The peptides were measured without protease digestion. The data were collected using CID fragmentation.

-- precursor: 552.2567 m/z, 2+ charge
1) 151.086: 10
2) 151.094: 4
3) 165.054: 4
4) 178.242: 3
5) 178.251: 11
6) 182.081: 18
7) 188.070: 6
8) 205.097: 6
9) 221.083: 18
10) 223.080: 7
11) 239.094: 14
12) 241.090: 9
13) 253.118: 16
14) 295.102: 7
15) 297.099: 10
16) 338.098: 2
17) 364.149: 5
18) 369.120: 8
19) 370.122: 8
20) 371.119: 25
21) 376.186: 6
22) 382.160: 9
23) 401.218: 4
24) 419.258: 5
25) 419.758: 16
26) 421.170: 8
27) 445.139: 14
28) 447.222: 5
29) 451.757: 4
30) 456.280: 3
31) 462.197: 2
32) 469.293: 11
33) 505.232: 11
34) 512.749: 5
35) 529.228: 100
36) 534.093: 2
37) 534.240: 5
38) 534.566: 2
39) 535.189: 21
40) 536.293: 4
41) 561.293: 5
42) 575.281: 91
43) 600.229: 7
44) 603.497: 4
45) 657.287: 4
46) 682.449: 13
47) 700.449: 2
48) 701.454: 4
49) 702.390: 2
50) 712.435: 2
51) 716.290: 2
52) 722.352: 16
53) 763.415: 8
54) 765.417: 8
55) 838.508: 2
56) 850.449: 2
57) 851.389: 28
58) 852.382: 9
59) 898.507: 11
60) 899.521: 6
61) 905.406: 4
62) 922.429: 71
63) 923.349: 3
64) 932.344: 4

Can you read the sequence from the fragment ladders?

The uncharged mass of the precursor at m/z 552.2567 (2+) is 1102.499 Da.

y ions read from the C-terminal end; the starting point is water plus a proton (19.018):
y1 182.081: +163.063 = Y
y2 253.118: +71.037 = A
y3 382.160: +129.042 = E
y4 529.228: +147.068 = F
y5 657.287: +128.059 = Q
Final y -> MH+: 446.22 = a gap, not read here

b series read N-terminus first; origin at a proton (1.007):
b? 376.186: +375.179 = a gap, not read here
b? 447.222: +71.036 = A
b? 575.281: +128.059 = Q
b? 722.352: +147.071 = F
b? 851.389: +129.037 = E
b? 922.429: +71.040 = A
Delta (MH+ - H2O - last b): 163.07 = Y

The steps fix (375.179 Da)AQFEAY, where a mass stands for residues that they leave open.

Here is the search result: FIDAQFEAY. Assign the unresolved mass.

FID weighs 375.179, for the gap of 375.179.
The whole peptide comes to 1102.497 Da, against 1102.499 measured.

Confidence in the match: secure
Peak assignments: y1 182.081 | y2 253.118 | y3-H2O 364.149 | b3 376.186 | y3 382.160 | b4 447.222 | internal DAQF 462.197 | y4 529.228 | b5 575.281 | y5 657.287 | b6 722.352 | b7 851.389 | b8-NH3 905.406 | b8 922.429